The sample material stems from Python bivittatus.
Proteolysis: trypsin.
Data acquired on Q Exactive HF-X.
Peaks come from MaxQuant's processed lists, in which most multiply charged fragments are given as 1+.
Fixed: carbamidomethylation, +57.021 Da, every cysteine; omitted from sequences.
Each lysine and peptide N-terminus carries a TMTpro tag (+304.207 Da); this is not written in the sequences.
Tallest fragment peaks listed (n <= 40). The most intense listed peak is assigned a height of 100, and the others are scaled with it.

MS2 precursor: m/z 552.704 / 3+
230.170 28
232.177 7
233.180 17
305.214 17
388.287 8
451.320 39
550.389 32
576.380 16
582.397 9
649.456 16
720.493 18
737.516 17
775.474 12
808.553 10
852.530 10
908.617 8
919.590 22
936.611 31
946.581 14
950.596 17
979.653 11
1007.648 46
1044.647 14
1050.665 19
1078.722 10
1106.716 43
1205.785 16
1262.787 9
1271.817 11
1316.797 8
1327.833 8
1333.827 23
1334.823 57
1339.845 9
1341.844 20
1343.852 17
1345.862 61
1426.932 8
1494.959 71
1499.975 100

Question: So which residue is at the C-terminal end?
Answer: K, that is, lysine.

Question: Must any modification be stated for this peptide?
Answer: No, none.

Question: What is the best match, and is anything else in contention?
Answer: KAQAVVK (high)

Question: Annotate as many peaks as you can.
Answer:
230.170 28 none
232.177 7 none
233.180 17 none
305.214 17 tag ion
388.287 8 none
451.320 39 y1+
550.389 32 y2+
576.380 16 none
582.397 9 none
649.456 16 y3+
720.493 18 y4+
737.516 17 b1+
775.474 12 none
808.553 10 b2+
852.530 10 none
908.617 8 a3+
919.590 22 y6+
936.611 31 b3+
946.581 14 none
950.596 17 none
979.653 11 a4+
1007.648 46 b4+
1044.647 14 none
1050.665 19 none
1078.722 10 a5+
1106.716 43 b5+
1205.785 16 b6+
1262.787 9 none
1271.817 11 none
1316.797 8 none
1327.833 8 none
1333.827 23 none
1334.823 57 none
1339.845 9 none
1341.844 20 none
1343.852 17 none
1345.862 61 none
1426.932 8 none
1494.959 71 none
1499.975 100 none

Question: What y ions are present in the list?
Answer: y1, y2, y3, y4 and y6.

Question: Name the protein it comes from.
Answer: Tetraspanin (CD81, A0A9F2N2J8), residues 138 to 144.

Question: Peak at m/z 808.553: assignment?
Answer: The ion at m/z 808.553 is b2+, corresponding to the first 2 residues (KA), charge 1+.